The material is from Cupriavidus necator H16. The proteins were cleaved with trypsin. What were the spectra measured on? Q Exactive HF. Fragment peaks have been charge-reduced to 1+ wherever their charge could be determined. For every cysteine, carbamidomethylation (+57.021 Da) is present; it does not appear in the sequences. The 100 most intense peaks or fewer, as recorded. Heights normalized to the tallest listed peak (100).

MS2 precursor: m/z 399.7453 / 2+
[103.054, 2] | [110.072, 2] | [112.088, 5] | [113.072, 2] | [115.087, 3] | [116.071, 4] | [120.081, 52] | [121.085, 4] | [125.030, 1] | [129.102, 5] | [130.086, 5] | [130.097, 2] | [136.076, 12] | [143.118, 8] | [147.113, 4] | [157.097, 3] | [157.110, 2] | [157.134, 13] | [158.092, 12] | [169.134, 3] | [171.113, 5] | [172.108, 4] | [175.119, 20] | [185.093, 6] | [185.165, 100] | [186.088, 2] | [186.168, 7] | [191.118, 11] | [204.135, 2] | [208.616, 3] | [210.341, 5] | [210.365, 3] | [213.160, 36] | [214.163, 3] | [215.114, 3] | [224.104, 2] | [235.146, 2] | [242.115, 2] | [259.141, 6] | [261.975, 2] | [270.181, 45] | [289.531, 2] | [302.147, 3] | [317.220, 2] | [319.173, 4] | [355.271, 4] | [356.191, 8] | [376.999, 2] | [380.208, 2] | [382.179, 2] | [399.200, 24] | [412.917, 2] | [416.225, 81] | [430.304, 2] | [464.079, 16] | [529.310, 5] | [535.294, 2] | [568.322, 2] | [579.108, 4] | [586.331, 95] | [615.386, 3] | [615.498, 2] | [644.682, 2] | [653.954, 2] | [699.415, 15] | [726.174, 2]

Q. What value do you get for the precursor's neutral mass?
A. A neutral mass of 797.476 Da follows from (m/z − 1.00728) × 2.

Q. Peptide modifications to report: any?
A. No.

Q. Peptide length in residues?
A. Peptide length = 8 residues.

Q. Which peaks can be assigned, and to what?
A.
175.12 → y1 +R
319.17 → y3 +SG
416.23 → y4 +P
208.62 → y4++
529.31 → y5 +L
586.33 → y6 +G
699.42 → y7 +L
213.16 → b2 +VL
270.18 → b3 +G
157.11 → y1-H2O
158.09 → y1-NH3
215.11 → y2-NH3
302.15 → y3-NH3
568.32 → y6-H2O
185.17 → a2
143.12 → LG-CO internal
157.10 → PS-CO internal
171.11 → LG internal
185.09 → PS internal
224.10 → PSG-H2O internal
242.12 → PSG internal
112.09 → Imm-R-NH3
186.17 → a2 isotope
214.16 → b2 isotope

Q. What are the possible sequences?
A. VLGLPSGR
Assignment confidence: almost certain

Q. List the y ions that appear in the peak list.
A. y1, y3, y4, y5, y6 and y7.